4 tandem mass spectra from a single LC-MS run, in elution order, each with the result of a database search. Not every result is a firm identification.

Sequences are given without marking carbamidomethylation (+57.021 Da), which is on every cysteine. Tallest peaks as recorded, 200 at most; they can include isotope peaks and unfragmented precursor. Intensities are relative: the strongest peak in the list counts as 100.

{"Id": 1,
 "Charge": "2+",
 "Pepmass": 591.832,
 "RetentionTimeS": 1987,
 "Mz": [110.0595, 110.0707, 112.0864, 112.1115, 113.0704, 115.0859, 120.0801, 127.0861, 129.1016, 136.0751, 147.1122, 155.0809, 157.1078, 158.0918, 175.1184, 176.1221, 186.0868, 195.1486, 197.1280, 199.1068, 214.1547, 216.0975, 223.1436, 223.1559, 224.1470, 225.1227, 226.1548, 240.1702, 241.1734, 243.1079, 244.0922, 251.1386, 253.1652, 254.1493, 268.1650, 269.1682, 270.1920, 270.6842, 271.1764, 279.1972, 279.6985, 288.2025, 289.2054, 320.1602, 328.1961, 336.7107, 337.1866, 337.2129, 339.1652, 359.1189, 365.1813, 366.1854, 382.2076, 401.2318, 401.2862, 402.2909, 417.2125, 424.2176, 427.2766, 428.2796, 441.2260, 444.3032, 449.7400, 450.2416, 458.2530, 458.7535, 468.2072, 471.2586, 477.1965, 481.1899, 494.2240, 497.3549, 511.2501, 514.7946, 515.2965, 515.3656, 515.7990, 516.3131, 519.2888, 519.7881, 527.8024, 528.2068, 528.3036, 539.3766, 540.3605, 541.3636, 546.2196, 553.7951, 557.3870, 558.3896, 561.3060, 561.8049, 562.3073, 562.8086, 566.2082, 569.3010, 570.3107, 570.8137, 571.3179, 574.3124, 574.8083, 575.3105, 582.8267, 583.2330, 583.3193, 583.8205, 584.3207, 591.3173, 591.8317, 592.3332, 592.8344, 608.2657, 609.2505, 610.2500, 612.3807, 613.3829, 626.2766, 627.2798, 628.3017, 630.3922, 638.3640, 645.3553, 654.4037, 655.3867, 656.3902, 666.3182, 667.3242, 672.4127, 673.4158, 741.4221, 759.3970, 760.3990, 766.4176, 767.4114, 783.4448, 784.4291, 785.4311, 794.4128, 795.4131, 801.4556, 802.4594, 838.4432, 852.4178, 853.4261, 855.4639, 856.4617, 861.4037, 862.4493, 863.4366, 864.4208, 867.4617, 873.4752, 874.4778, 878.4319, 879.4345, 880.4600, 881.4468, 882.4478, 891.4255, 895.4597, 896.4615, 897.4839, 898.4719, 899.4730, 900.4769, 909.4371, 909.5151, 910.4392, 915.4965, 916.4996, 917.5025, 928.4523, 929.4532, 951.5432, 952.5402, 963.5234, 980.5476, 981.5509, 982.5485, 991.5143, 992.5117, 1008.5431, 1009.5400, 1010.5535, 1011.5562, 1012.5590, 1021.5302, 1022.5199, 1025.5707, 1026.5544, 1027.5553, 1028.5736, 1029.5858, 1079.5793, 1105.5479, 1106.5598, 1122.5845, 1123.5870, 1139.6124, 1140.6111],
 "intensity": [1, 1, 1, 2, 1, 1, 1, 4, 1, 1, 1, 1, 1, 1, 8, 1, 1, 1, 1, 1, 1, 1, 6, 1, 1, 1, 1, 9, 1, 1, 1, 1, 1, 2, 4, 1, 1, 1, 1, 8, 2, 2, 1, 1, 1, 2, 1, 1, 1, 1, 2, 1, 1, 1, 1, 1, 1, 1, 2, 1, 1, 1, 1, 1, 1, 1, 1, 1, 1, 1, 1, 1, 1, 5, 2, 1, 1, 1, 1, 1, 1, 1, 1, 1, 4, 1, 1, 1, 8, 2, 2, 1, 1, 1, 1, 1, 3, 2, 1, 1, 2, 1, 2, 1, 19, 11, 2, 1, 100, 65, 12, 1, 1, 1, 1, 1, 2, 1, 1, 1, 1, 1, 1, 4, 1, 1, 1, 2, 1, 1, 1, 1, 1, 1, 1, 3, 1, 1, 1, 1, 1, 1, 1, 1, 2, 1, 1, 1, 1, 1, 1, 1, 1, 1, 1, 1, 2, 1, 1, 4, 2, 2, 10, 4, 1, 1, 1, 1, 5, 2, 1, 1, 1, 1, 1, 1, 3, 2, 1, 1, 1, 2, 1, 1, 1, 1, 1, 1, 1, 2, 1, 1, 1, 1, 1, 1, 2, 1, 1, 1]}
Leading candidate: [+26.0157]-QLNEDLRIR (confidence 0.75)
Identified fragments: 591.8317 p(2+); 592.3332 p(2+) isotope; 583.3193 p-NH3(2+); 592.8344 p(2+) 2nd isotope; 583.8205 p-NH3(2+) isotope; 898.4719 y7-NH3; 240.1702 a2; 175.1184 y1; 557.3870 y4; 279.1972 y4(2+); 514.7946 y8(2+); 915.4965 y7; 655.3867 y5-NH3; 899.4730 y7-NH3 isotope; 540.3605 y4-NH3; 268.1650 b2; 127.0861 a1; 895.4597 b7; 784.4291 y6-NH3; 980.5476 a8; 427.2766 y3-NH3; 288.2025 y2; 916.4996 y7 isotope; 584.3207 p-NH3(2+) 2nd isotope; 515.2965 y8(2+) isotope; 558.3896 y4 isotope; 1008.5431 b8; 896.4615 b7 isotope; 582.8267 p-H2O(2+); 279.6985 y4(2+) isotope; 897.4839 y7-H2O; 336.7107 y5(2+); 365.1813 b3-NH3; 626.2766 b5; 672.4127 y5; 981.5509 a8 isotope; 656.3902 y5-NH3 isotope; 785.4311 y6-NH3 isotope; 878.4319 b7-NH3; 251.1386 b2-NH3; 801.4556 y6; 1009.5400 b8 isotope; 1011.5562 y8-NH3; 609.2505 b5-NH3; 241.1734 a2 isotope; 541.3636 y4-NH3 isotope; 244.0922 internal-NE; 458.2530 y7(2+); 359.1189 internal-NED; 449.7400 y7-NH3(2+); 382.2076 b3; 494.2240 b4-NH3; 271.1764 y2-NH3; 879.4345 b7-NH3 isotope; 900.4769 y7-NH3 2nd isotope; 444.3032 y3; 158.0918 y1-NH3; 783.4448 y6-H2O; 1028.5736 y8; 269.1682 b2 isotope; 401.2318 y6(2+); 673.4158 y5 isotope; 802.4594 y6 isotope; 627.2798 b5 isotope; 112.0864 Imm-R-NH3; 337.2129 y5(2+) isotope; 654.4037 y5-H2O; 511.2501 b4; 428.2796 y3-NH3 isotope; 1012.5590 y8-NH3 isotope; 270.1920 y2-H2O; 539.3766 y4-H2O; 991.5143 b8-NH3; 155.0809 b1; 157.1078 y1-H2O; 450.2416 y7-NH3(2+) isotope; 867.4617 a7; 458.7535 y7(2+) isotope; 992.5117 b8-NH3 isotope; 515.7990 y8(2+) 2nd isotope; 1029.5858 y8 isotope; 982.5485 a8 2nd isotope; 917.5025 y7 2nd isotope; 608.2657 b5-H2O; 270.6842 y4-NH3(2+); 289.2054 y2 isotope; 328.1961 y5-NH3(2+); 176.1221 y1 isotope; 366.1854 b3-NH3 isotope; 216.0975 internal-NE-CO; 610.2500 b5-NH3 isotope

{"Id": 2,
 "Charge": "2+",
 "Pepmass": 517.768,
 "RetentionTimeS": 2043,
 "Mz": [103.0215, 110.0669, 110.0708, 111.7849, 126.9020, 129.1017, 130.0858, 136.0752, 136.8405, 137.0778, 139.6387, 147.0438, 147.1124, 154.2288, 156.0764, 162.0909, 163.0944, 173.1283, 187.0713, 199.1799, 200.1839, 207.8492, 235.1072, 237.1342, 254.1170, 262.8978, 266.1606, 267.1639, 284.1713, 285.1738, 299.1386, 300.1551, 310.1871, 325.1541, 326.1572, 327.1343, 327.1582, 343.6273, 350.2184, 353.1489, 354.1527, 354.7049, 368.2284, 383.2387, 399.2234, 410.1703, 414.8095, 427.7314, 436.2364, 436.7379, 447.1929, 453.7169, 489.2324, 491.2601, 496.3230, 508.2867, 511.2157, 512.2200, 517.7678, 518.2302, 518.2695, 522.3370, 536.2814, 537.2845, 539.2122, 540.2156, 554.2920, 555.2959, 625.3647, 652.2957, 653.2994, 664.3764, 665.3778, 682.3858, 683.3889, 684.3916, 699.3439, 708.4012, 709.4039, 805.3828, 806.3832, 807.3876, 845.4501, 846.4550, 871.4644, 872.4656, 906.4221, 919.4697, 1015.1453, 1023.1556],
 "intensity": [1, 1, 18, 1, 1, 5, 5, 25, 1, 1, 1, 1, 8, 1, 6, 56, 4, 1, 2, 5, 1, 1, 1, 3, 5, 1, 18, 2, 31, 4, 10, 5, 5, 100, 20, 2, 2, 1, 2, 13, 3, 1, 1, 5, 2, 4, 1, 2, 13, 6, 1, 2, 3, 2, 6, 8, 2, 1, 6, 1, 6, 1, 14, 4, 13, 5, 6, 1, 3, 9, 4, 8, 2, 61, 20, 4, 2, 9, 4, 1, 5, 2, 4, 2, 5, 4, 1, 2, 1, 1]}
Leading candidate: no confident match

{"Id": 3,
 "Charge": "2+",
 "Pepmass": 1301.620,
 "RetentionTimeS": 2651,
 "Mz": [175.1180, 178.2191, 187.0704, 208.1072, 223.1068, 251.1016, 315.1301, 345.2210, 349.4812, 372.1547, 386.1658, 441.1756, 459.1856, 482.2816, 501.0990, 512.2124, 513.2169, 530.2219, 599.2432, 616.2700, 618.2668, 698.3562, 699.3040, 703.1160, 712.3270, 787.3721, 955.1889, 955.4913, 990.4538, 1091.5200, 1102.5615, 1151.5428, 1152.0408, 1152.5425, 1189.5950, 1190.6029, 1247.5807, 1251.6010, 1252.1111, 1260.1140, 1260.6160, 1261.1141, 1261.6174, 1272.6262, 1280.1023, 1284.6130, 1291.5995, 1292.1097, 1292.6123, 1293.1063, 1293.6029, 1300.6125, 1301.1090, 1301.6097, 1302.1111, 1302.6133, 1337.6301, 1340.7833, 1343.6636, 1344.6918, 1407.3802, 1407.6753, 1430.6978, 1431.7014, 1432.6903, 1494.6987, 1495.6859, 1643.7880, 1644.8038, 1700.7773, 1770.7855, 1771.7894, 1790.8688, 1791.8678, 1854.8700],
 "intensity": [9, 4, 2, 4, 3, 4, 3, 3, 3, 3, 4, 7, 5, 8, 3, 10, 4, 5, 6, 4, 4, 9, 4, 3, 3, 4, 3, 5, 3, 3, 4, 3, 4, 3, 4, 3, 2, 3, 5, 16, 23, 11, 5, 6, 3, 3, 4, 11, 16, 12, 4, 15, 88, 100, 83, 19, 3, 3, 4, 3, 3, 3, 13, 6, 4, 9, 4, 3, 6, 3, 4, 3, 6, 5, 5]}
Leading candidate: QPYSASLFNVSAM[+15.9949]SFGSLSEHAVR isolated at M+1 (confidence 0.90)
Modified residues: oxidation on M13; Elemental formula: C114H173N31O37S; Order not fixed by the main ion series: Q1-L7, F8-V10, A12-M13, G16-L18, S19-E20, A22-V23
Identified fragments: 1292.6123 p-H2O(2+) isotope; 1430.6978 y14-CH4SO; 1293.1063 p-H2O(2+) 2nd isotope; 1292.1097 p-H2O(2+); 1494.6987 y14; 175.1180 y1; 698.3562 y6; 482.2816 y4; 1790.8688 y17-CH4SO; 1431.7014 y14-CH4SO isotope; 1272.6262 y12-CH4SO; 530.2219 b5-NH3; 459.1856 b4-NH3; 955.4913 y9; 1791.8678 y17-CH4SO isotope; 1854.8700 y17; 208.1072 b2-H2O; 1189.5950 y11; 1343.6636 y13-CH4SO; 1102.5615 y10; 1293.6029 p-H2O(2+) 3rd isotope; 616.2700 b6-H2O; 1190.6029 y11 isotope; 1407.6753 y13; 372.1547 b3-NH3; 345.2210 y3; 990.4538 b9-H2O

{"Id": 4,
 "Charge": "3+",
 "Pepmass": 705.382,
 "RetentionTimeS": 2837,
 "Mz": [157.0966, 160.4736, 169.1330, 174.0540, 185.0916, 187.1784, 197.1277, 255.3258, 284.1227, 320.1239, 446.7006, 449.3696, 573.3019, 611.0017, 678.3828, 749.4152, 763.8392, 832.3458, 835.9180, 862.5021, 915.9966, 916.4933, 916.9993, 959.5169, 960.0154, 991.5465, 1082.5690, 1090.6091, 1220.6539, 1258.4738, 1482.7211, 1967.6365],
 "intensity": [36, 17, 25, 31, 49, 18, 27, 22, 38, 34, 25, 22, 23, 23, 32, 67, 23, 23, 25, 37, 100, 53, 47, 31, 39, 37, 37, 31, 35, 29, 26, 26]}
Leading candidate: VPSPGESIKEVEIATW[+31.9898]LVK (confidence 0.35)
Identified fragments: 915.9966 y16(2+); 749.4152 y6; 916.4933 y16(2+) isotope; 185.0916 internal-PS; 916.9993 y16(2+) 2nd isotope; 960.0154 y17(2+) isotope; 284.1227 internal-PGE; 991.5465 y8; 862.5021 y7; 157.0966 internal-PS-CO; 320.1239 internal-TW[+31.9898]; 678.3828 y5; 959.5169 y17(2+); 1090.6091 y9; 197.1277 b2; 169.1330 a2; 611.0017 y16(3+)

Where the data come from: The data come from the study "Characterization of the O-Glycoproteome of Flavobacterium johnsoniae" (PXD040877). The sample was obtained from Flavobacterium johnsoniae UW101. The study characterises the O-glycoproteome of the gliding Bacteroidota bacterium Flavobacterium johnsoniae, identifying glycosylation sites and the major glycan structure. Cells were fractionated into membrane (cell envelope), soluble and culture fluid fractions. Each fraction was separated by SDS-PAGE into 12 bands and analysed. Sample conditions: strain: UW101; extract: SDS-PAGE gel bands, trypsin digest. Enzyme used for proteolysis: trypsin. Measurements were performed with Orbitrap Fusion Lumos as the instrument.